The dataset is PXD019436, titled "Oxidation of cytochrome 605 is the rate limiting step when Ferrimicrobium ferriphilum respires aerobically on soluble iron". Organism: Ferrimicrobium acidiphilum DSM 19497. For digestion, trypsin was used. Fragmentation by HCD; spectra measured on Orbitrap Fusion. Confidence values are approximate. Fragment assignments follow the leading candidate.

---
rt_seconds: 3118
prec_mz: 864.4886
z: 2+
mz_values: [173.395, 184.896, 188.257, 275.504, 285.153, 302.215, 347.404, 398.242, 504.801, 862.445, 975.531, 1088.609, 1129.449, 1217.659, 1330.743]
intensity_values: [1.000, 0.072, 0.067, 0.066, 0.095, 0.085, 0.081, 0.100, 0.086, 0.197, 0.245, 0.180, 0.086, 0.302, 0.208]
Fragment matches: 398.242 (b4), 862.445 (y7), 975.531 (y8), 1088.609 (y9), 1217.659 (y10), 1330.743 (y11)
Peptide matches:
- IGNILELITTEGWLR, 90%
Elemental formula: C79H130N20O23 | Calculated mass: 1726.9618 Da | Precursor error: +0.5 ppm | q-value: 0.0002 | From protein: FMN reductase [NAD(P)H] (nfrA2, A0A0D8FY71) | Protein's organism: Ferrimicrobium acidiphilum